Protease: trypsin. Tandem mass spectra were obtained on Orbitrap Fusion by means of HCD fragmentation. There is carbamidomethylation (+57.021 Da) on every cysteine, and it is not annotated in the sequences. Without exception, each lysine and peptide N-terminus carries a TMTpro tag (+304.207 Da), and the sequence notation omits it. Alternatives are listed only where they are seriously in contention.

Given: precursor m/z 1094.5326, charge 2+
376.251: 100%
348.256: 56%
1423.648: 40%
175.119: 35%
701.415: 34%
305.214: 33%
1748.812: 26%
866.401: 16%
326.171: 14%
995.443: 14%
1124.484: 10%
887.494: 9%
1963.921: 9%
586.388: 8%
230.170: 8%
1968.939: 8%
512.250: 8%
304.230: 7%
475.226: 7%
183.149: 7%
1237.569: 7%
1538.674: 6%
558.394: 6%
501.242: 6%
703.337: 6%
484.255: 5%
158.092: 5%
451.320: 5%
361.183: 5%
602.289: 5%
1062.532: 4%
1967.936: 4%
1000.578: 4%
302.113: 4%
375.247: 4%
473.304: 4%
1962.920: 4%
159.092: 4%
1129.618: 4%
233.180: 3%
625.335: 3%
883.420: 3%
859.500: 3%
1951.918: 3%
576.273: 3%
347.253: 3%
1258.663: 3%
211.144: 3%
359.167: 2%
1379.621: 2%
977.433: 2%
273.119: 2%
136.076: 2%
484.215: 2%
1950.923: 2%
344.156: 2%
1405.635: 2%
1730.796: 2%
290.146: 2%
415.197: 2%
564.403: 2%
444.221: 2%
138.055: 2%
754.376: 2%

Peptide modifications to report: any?
Yep: oxidation on M13.

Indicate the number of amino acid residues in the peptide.
16 residues in total.

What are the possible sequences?
1. APIDWIEEYTTGM[+15.9949]ADR, probability 99%

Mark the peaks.
136.08 (Y immonium); 158.09 (y1-NH3); 159.09 (W immonium); 175.12 (y1); 183.15 (int(PI-CO)); 211.14 (int(PI)); 273.12 (y2-NH3); 290.15 (y2); 302.11 (int(DW)); 305.21 (cleaved tag); 326.17 (int(PID)); 344.16 (y3-NH3); 348.26 (a1); 361.18 (y3); 376.25 (b1); 415.20 (int(IDW)); 444.22 (y4-CH4SO); 473.30 (b2); 501.24 (y5-CH4SO); 512.25 (int(PIDW)); 558.39 (a3); 586.39 (b3); 602.29 (y6-CH4SO); 625.34 (int(PIDWI)); 701.42 (b4); 703.34 (y7-CH4SO); 754.38 (int(PIDWIE)); 859.50 (a5); 866.40 (y8-CH4SO); 887.49 (b5); 995.44 (y9-CH4SO); 1000.58 (b6); 1062.53 (p-CH4SO^2); 1124.48 (y10-CH4SO); 1129.62 (b7); 1237.57 (y11-CH4SO); 1258.66 (b8); 1423.65 (y12-CH4SO); 1538.67 (y13-CH4SO); 1748.81 (y15-CH4SO)

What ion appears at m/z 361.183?
m/z 361.183: y3, the last 3 residues (ADR), charge 1+.

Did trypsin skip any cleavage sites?
None were missed.